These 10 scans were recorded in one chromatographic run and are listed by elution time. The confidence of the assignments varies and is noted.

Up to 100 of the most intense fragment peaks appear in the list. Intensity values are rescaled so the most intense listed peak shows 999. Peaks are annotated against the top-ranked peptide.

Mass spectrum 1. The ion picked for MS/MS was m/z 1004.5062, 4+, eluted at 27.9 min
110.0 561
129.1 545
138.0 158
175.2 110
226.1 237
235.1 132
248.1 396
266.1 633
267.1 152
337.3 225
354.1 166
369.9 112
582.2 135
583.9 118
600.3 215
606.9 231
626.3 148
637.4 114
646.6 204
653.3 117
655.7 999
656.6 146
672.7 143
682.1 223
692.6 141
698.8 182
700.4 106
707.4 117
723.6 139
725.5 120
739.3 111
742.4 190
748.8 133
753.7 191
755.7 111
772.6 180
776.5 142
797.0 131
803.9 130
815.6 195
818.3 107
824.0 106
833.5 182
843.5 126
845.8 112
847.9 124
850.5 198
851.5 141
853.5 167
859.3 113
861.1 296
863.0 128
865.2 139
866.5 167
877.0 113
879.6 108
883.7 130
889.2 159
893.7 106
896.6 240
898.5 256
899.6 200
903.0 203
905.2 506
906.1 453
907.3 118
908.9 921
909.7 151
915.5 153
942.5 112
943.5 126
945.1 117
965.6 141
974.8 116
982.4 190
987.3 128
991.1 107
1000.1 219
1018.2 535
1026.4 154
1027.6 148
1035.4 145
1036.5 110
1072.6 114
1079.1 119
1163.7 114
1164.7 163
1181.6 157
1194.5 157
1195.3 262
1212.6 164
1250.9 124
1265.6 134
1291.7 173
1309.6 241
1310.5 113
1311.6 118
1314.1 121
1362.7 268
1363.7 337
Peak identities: 175.2: y(1) +R, 850.5: y(7), 987.3: y(8) +H, 1212.6: y(10) +PQ, 1309.6: y(11) +P, 772.6: y(13)^2+ +PH, 905.2: y(16)^2+ +PPA, 908.9: y(25)^3+, 129.1: b(2) +GA, 266.1: b(3) +H, 865.2: b(10), 1035.4: b(12) +VA, 1163.7: b(13) +K, 582.2: b(13)^2+, 863.0: b(19)^2+, 991.1: b(21)^2+ +QQ, 248.1: b(3)-18, 1194.5: y(10)-18 or y(21)^2+, 1291.7: b(14) or y(11)-18, 110.0: H immonium, 1036.5: b(12) isotope, 1310.5: y(11) isotope
Peptide: GAHPSGGADDVAKKPPAAPQQPQPPAPHPPQHPQNQAHR picked at isotope +1
Probability: 0.55
Not ruled out: GAHPSGGADDVAKKPPAAPQQPQ[Deamidated]PPAPHPPQHPQNQAHR 0.35; GAHPSGGADDVAKKPPAAPQQPQPPAPHPPQHPQN[Deamidated]QAHR 0.05

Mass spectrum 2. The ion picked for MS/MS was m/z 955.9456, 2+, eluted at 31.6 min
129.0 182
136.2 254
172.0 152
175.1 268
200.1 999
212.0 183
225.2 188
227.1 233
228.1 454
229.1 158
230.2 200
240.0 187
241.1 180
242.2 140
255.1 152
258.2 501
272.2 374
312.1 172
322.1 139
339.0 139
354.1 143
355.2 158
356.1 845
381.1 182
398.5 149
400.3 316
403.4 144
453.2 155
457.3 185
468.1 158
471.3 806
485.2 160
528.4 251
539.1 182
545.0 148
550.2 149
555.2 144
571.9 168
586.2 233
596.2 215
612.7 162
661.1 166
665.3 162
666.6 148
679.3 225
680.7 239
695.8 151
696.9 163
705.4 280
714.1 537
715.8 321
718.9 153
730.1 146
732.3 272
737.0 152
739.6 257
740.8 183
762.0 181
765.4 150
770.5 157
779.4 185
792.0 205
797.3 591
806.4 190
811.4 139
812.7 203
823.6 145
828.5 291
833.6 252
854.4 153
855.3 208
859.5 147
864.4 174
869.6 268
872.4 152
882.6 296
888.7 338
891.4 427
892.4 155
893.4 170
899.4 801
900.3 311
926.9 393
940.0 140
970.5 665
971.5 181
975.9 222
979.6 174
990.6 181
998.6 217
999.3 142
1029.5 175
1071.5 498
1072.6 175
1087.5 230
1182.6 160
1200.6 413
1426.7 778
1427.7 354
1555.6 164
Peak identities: 175.1: y(1) +R, 272.2: y(2) +P, 400.3: y(4) +GA, 471.3: y(5) +A, 586.2: y(6) +D, 828.5: y(8) +NQ, 899.4: y(9) +A, 970.5: y(10) +A, 1071.5: y(11) +T, 1200.6: y(12) +E, 665.3: y(13)^2+ +E, 1426.7: y(14) +P, 714.1: y(14)^2+, 1555.6: y(15) +E, 228.1: b(2) +NI, 356.1: b(3) +Q, 485.2: b(4) +E, 453.2: y(5)-18, 200.1: a(2), 457.3: a(4), 900.3: y(9) isotope, 971.5: y(10) isotope, 1072.6: y(11) isotope, 1427.7: y(14) isotope
Peptide: NIQEPEETAANQDAGAPR
Probability: 0.99
Not ruled out: none
Error: +0.0 ppm
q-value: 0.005
Cleavage: one end was not made by the enzyme
Order taken from the database: N1-I2, N11-Q12, G15-A16

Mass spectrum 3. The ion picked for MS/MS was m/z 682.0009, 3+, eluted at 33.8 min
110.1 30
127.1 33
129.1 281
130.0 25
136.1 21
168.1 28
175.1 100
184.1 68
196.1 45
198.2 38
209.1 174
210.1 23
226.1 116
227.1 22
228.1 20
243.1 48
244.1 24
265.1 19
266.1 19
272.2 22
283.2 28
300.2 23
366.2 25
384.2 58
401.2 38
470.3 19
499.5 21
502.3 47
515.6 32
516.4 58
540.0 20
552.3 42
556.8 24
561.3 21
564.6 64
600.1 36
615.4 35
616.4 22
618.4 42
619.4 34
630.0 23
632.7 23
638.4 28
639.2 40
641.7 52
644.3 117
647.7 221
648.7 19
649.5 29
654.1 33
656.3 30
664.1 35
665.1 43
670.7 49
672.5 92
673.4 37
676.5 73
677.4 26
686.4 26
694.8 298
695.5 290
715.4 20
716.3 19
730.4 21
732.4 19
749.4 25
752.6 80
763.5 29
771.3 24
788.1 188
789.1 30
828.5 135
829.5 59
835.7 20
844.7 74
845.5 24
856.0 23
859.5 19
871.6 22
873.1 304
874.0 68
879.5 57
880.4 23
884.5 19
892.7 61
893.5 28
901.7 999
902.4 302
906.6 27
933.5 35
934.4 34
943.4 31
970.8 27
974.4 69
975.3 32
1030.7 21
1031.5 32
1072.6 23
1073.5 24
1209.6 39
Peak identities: 175.1: y(1) +R, 401.2: y(3) +PE, 502.3: y(4) +T, 615.4: y(5) +I, 672.5: y(6) +G, 828.5: y(8) +GV, 943.4: y(9) +N[Deamidated], 1072.6: y(10) +E, 694.8: y(12)^2+ +C[Carbamidomethyl]R, 752.6: y(13)^2+ +D, 788.1: y(14)^2+ +A, 844.7: y(15)^2+ +L, 873.1: y(16)^2+ +G, 901.7: y(17)^2+ +G, 644.3: y(18)^3+ +K, 243.1: b(2) +NK, 300.2: b(3) +G, 470.3: b(5) +GL, 656.3: b(7) +AD, 226.1: b(2)-17, 272.2: a(3), 673.4: y(6) isotope, 829.5: y(8) isotope
Peptide: NKGGLADC[Carbamidomethyl]REN[Deamidated]GVGITPER
Probability: 0.95
Not ruled out: none
Error: +0.3 ppm
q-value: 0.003
Order taken from the database: C8-R9, G12-V13, P17-E18

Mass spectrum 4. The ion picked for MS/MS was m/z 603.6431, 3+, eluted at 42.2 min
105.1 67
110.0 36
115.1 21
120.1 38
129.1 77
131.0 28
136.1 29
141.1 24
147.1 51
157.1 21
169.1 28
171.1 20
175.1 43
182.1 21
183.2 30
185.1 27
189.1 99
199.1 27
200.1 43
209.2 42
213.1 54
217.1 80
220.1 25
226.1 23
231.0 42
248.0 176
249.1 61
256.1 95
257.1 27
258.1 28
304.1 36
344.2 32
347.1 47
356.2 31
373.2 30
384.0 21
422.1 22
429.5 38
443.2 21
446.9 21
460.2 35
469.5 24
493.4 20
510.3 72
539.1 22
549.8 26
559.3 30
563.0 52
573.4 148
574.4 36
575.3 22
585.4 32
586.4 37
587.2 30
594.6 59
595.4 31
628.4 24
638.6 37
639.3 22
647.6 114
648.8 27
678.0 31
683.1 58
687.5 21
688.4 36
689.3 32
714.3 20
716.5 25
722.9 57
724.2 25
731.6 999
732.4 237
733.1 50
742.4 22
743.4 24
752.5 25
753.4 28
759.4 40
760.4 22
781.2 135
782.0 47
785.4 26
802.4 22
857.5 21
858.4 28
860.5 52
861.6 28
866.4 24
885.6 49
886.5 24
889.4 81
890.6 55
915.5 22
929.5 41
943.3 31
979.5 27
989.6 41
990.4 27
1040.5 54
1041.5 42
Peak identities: 175.1: y(1) +R, 373.2: y(3) +PT, 460.2: y(4) +S, 573.4: y(5) +L, 688.4: y(6) +D, 785.4: y(7) +P, 1040.5: y(10) +PSA, 647.6: y(12)^2+ +PR, 731.6: y(14)^2+ +PA, 781.2: y(15)^2+ +V, 248.0: b(2) +SC[Carbamidomethyl], 347.1: b(3) +V, 574.4: y(5) isotope, 1041.5: y(10) isotope
Peptide: SC[Carbamidomethyl]VPAPRPSAPDLSPTR picked at isotope +1
Probability: 0.99
Not ruled out: none
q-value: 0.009
Order taken from the database: S1-C2, P4-A5, P6-R7, P8-A10, P15-T16

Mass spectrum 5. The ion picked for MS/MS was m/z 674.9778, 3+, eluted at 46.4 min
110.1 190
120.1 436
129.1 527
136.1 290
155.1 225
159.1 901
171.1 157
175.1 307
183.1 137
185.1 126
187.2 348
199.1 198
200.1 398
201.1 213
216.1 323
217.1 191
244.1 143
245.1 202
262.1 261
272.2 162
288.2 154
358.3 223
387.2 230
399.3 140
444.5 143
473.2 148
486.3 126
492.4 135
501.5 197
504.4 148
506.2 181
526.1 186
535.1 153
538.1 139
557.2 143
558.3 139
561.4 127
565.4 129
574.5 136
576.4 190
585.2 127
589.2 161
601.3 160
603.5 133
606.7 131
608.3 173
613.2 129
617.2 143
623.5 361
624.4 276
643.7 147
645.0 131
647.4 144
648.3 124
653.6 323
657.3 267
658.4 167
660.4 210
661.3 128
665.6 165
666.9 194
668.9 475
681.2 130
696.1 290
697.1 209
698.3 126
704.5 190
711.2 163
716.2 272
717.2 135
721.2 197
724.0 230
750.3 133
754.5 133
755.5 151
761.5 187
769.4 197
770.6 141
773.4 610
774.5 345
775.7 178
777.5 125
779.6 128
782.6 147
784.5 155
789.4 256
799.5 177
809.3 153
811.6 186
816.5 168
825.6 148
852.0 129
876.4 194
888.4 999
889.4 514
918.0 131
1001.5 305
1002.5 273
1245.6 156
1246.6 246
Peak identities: 175.1: y(1) +R, 262.1: y(2) +S, 399.3: y(3) +H, 200.1: y(3)^2+, 773.4: y(7), 387.2: y(7)^2+, 888.4: y(8) +N[Deamidated], 1001.5: y(9) +L, 501.5: y(9)^2+, 1245.6: y(11) +PF, 623.5: y(11)^2+, 811.6: y(15)^2+, 187.2: b(2) +SV, 288.2: b(3) +T, 244.1: y(2)-18, 159.1: a(2), 750.3: a(8), 668.9: precursor-18^3+, 110.1: H immonium, 120.1: F immonium, 136.1: Y immonium, 774.5: y(7) isotope, 889.4: y(8) isotope
Peptide: SVTNSSSDPFLN[Deamidated]GGPYHSR
Probability: 0.98
Not ruled out: none
Error: +1.8 ppm
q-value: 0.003
Order taken from the database: S1-V2, S5-D8, P9-F10, G13-Y16

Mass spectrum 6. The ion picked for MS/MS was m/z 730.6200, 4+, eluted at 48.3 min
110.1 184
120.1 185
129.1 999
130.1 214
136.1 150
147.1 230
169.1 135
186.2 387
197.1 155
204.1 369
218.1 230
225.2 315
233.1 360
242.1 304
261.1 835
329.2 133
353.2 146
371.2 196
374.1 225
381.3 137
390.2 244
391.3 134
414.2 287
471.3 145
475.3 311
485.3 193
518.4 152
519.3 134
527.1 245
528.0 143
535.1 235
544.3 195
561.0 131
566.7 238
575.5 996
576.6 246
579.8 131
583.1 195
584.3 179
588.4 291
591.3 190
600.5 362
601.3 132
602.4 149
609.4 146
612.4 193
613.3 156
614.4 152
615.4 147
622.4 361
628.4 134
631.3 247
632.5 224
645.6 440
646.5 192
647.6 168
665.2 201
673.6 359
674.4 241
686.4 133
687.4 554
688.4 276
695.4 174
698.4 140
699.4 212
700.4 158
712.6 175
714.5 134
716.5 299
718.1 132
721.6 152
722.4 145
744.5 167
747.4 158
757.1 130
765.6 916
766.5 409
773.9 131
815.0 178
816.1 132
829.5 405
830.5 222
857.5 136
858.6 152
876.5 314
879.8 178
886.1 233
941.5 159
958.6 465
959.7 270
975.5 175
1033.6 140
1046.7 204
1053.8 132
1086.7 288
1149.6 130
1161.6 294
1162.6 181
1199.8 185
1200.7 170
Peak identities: 622.4: y(5), 721.6: y(6) +V, 858.6: y(7) +H, 575.5: y(10)^2+ +PPP, 673.6: y(12)^2+ +PV, 765.6: y(14)^2+ +PS, 815.0: y(15)^2+ +V, 879.8: y(16)^2+ +E, 225.2: b(2) +SH, 1161.6: b(11), 695.4: b(13)^2+ +EV, 876.5: b(17)-18^2+, 197.1: a(2), 110.1: H immonium, 120.1: F immonium, 1162.6: b(11) isotope
Peptide: SHSDN[Deamidated]GTDAFKEVPSPVPPPHVPPRPR picked at isotope +1
Probability: 0.90
Not ruled out: none
Order taken from the database: S1-H2, S3-K11, P14-S15, P16-V17, P23-R27

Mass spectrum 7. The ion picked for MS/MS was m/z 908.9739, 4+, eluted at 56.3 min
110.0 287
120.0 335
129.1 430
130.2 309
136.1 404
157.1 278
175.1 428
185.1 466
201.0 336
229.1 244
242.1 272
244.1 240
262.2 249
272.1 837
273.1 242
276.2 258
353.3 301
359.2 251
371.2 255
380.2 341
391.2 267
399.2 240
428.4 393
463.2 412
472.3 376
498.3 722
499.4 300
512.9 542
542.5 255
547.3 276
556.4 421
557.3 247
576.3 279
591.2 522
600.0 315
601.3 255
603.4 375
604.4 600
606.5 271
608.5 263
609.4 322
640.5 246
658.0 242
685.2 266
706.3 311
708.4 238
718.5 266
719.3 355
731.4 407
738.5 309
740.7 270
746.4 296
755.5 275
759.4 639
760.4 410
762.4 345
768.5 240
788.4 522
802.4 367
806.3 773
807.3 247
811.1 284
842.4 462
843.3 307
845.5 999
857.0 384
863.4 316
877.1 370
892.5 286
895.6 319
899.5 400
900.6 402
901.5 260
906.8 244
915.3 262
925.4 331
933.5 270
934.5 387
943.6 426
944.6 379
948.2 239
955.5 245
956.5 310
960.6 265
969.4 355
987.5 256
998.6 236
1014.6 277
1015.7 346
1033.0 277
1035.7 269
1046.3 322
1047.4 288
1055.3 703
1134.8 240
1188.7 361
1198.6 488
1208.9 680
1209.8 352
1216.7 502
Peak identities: 175.1: y(1) +R, 272.1: y(2) +P, 498.3: y(4) +PE, 755.5: y(6) +KE, 842.4: y(7) +S, 955.5: y(8) +I, 956.5: y(17)^2+, 1055.3: y(19)^2+ +PT, 1208.9: y(22)^2+ +PPL, 391.2: b(3) +HRP, 591.2: b(5) +EA, 759.4: b(7) +PA, 380.2: b(7)^2+, 943.6: b(9) +PS, 472.3: b(9)^2+, 1216.7: b(12) +VSS, 762.4: b(15)^2+ +PPL, 811.1: b(16)^2+ +P, 157.1: y(1)-18, 276.2: b(2)-18, 1198.6: b(12)-18, 1014.6: y(29)^3+ or a(10), 110.0: H immonium, 499.4: y(4) isotope, 760.4: b(7) isotope, 843.3: y(7) isotope
Peptide: HRPEAPAPSVSSPPLPTAEVQLQSAEISKEPEPR picked at isotope +1
Probability: 0.98
Not ruled out: none
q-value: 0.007
Order taken from the database: H1-P3, E4-A5, P6-A7, P8-S9, V10-S12, P13-L15, A18-E26, K29-E30, P31-E32

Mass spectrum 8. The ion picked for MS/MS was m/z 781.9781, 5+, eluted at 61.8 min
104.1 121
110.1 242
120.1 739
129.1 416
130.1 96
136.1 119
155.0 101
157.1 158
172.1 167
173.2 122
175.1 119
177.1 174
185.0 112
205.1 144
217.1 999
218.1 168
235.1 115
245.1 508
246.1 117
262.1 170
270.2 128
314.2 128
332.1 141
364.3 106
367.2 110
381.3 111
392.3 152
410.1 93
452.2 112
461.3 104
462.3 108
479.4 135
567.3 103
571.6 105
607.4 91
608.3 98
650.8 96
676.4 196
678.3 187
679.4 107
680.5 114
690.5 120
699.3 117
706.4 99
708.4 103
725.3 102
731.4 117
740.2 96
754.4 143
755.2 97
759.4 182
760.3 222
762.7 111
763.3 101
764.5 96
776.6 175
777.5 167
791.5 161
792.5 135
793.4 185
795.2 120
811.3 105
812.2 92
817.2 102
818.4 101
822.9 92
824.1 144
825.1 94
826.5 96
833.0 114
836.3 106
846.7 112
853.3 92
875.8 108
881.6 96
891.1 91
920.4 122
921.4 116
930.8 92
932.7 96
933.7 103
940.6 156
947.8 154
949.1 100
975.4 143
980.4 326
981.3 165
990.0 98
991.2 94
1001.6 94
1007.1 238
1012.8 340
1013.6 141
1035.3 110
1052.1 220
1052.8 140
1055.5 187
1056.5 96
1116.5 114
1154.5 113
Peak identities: 175.1: y(1) +R, 676.4: y(5), 791.5: y(6) +D, 920.4: y(7) +E, 1052.1: y(17)^2+, 980.4: y(25)^3+, 1012.8: y(26)^3+ +P, 245.1: b(2) +ML, 392.3: b(3) +F, 479.4: b(4) +S, 217.1: a(2), 364.3: a(3), 110.1: H immonium, 120.1: F immonium
Peptide: MLFSPFFPPGDSIHTKPEVLLHQNHDEDNC[Carbamidomethyl]VQR picked at isotope +1
Probability: 0.98
Not ruled out: none
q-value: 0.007
Order taken from the database: M1-L2, P5-F7, P9-K16, P17-D26, N29-Q32

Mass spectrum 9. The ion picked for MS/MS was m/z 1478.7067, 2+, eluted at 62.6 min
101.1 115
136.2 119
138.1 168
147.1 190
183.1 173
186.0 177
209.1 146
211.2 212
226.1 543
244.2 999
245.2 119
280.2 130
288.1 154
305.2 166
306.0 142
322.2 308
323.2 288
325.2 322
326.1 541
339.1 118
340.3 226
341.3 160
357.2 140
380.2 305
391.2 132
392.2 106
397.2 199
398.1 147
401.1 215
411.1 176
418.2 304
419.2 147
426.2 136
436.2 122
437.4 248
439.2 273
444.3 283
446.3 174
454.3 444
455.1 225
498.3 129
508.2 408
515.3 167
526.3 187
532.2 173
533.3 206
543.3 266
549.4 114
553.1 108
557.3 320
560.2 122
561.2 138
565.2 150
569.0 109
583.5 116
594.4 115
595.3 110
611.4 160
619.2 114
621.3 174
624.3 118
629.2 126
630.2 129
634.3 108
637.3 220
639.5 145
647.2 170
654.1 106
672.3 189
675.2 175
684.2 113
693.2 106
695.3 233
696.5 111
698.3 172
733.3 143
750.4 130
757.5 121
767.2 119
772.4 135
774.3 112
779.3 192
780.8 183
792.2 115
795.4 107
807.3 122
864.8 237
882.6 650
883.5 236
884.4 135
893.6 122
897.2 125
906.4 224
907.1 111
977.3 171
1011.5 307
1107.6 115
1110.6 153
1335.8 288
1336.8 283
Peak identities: 147.1: y(1) +K, 244.2: y(2) +P, 357.2: y(3) +L, 444.3: y(4) +S, 557.3: y(5) +L, 672.3: y(6) +D, 882.6: y(8) +PL, 1011.5: y(9) +E, 1110.6: y(10) +V, 1335.8: y(12) +PQ, 897.2: y(16)^2+, 397.2: b(4), 560.2: b(5) +Y, 647.2: b(6) +S, 807.3: b(7) +C[Carbamidomethyl], 906.4: b(8) +V, 226.1: y(2)-18, 322.2: b(3)-18, 380.2: b(4)-17, 543.3: b(5)-17, 630.2: b(6)-17, 532.2: a(5), 779.3: a(7), 340.3: b(3) or y(3)-17, 136.2: Y immonium, 883.5: y(8) isotope, 1336.8: y(12) isotope
Peptide: NPQGYSC[Carbamidomethyl]VAEGAQEEPQVEPLDLSLPK picked at isotope +1
Probability: 0.99
Not ruled out: none
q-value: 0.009
Order taken from the database: N1-G4, A9-G11, A12-E15, P16-Q17, P20-L21

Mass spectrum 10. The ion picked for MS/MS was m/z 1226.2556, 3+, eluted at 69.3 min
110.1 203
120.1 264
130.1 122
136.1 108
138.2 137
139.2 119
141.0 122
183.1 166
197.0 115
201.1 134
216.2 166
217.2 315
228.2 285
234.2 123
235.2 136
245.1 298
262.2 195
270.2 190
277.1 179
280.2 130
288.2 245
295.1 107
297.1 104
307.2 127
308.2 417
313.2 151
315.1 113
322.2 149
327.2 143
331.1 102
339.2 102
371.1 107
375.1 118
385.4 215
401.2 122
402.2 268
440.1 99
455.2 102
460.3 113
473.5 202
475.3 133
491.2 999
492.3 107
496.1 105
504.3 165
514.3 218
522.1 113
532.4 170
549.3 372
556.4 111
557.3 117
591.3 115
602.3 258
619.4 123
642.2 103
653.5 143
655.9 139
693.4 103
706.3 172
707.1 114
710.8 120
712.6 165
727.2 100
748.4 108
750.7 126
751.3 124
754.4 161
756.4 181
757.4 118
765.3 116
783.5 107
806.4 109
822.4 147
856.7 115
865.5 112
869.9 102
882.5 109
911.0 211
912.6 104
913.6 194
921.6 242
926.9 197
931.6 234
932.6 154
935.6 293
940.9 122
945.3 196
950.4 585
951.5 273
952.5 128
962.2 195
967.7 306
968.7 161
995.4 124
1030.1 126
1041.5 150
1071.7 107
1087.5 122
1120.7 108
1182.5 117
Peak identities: 307.2: y(2) +C[Carbamidomethyl]K, 491.2: y(4) +PS, 619.4: y(5) +Q, 706.3: y(6) +S, 950.4: y(8) +PF, 288.2: b(3) +SSL, 402.2: b(4) +N, 549.3: b(5) +F, 602.3: y(5)-17, 110.1: H immonium, 120.1: F immonium, 492.3: y(4) isotope, 951.5: y(8) isotope
Peptide: SSLNFPFPPLPTMTQLP[Oxidation]GHSSDTSGLPFSQPSC[Carbamidomethyl]K picked at isotope +1
Probability: 0.45
Not ruled out: SSLNFPFPPLPTM[Oxidation]TQLPGHSSDTSGLPFSQPSC[Carbamidomethyl]K picked at isotope +1 0.25

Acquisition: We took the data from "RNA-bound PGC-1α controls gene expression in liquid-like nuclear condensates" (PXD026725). Sample origin: Mus musculus. The protease here was trypsin. Expect fragment mass errors of up to 0.5 m/z.